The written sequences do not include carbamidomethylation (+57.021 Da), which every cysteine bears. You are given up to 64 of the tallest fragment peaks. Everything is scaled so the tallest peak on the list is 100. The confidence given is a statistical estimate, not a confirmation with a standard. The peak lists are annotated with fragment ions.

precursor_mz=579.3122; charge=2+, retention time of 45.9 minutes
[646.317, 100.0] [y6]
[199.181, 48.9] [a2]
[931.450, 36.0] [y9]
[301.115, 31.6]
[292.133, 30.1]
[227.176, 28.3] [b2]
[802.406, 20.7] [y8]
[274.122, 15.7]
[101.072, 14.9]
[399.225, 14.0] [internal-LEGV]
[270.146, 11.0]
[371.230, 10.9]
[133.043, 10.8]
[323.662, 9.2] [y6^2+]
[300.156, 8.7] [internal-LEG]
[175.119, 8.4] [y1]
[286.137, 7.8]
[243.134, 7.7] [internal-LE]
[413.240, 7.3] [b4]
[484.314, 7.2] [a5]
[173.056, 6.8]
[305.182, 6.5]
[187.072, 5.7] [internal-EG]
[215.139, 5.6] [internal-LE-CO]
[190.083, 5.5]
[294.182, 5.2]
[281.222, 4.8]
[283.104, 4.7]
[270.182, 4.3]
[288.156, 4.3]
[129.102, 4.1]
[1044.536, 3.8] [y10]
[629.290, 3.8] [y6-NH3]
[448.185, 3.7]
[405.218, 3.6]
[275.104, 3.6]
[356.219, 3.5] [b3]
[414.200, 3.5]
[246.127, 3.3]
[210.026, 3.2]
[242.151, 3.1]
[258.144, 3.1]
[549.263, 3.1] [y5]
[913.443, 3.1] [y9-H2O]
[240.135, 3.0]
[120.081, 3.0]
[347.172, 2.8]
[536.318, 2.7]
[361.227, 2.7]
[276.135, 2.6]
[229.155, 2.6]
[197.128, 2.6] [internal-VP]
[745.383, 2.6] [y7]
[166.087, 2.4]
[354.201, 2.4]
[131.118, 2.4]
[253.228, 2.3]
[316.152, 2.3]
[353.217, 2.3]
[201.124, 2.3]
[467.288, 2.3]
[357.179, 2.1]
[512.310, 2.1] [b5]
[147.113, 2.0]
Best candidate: ILEGVPGTSER (confident, 99%)
Molecular formula: C49H84N14O18
Calculated mass: 1156.6088 Da
Matched intensity: 57%
Bonds covered: 7 of 10
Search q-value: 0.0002
Neutral mass: 1156.610 Da
Order not fixed by the main ion series: G7-E10

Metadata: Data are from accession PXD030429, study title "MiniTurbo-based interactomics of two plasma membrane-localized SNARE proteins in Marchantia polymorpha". The sample material stems from Marchantia polymorpha. Proteolysis: trypsin. Instrument: Q Exactive (fragmentation by HCD).